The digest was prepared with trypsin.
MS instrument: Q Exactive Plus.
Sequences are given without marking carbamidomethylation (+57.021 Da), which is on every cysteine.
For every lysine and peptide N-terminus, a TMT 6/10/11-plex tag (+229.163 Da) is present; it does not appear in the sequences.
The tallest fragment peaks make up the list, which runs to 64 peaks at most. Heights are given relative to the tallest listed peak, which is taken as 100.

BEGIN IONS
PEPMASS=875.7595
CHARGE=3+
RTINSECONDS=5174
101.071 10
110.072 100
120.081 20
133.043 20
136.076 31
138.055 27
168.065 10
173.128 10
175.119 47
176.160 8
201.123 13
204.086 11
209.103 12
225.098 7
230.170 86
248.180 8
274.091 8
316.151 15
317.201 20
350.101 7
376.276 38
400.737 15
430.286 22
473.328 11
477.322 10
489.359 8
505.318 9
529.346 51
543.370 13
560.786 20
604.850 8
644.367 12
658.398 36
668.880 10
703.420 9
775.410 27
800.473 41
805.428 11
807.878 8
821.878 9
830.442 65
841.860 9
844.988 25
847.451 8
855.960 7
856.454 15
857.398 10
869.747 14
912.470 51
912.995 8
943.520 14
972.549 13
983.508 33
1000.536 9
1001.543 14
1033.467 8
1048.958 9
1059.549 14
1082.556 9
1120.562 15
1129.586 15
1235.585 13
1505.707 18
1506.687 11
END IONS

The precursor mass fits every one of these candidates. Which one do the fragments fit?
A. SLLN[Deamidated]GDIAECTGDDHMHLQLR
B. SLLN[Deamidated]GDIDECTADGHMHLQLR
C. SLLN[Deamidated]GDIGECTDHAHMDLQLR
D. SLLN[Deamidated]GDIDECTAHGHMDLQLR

Candidate C: SLLN[Deamidated]GDIGECTDHAHMDLQLR. b and y ions matched: 10 for A, 10 for B, 22 for C and 14 for D.

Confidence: very strong
Assigned peaks:
Q immonium 101.07
H immonium 110.07
C(cam) immonium 133.04
y(1) 175.12
int HA 209.10
whole tag 230.17
b(1) 317.20
b(2) 430.29
y(4) 529.35
b(3) 543.37
y(9)^2+ 560.79
y(5) 644.37
b(4) 658.40
y(6) 775.41
b(13)^2+ 821.88
b(6) 830.44
y(14)^2+ 841.86
b(14)^2+ 857.40
p-H2O^3+ 869.75
y(7) 912.47
b(7) 943.52
a(8) 972.55
y(8) 983.51
b(8) 1000.54
b(17)^2+ 1048.96
y(9) 1120.56
b(9) 1129.59
y(10) 1235.59
b(12) 1505.71